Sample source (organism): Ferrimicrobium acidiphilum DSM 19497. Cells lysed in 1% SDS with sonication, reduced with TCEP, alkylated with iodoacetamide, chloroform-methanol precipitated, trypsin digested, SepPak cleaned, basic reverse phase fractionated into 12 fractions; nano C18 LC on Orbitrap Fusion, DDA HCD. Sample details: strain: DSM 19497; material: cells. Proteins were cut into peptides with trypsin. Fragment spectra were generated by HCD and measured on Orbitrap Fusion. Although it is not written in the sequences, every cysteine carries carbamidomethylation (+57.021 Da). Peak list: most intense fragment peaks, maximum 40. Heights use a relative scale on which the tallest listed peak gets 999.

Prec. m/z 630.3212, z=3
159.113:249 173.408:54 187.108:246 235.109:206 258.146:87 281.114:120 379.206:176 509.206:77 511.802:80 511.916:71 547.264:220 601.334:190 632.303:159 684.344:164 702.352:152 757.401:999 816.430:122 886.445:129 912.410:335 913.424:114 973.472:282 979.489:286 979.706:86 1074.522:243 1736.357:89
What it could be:
1) SVAMELALTSEPIWADR (99%)
Calculated monoisotopic mass: 1887.9400 Da; Mass error: +0.9 ppm; Explained intensity: 60%; Bond coverage: 8 of 16; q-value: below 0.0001; Protein match: Carnitinyl-CoA dehydratase (caiD, A0A0D8FTJ5); Position in protein: 155-171; Protein's organism: Ferrimicrobium acidiphilum; Neutral mass: 1887.942 Da; Stretches of unproven order: S1-V2, M4-A7, P12-I13, W14-R17
Annotated peaks: 159.113 (a2), 187.108 (b2), 258.146 (b3), 379.206 (y6++), 547.264 (y4), 684.344 (b7-H2O), 702.352 (b7), 757.401 (y6), 886.445 (y7), 973.472 (y8), 1074.522 (y9)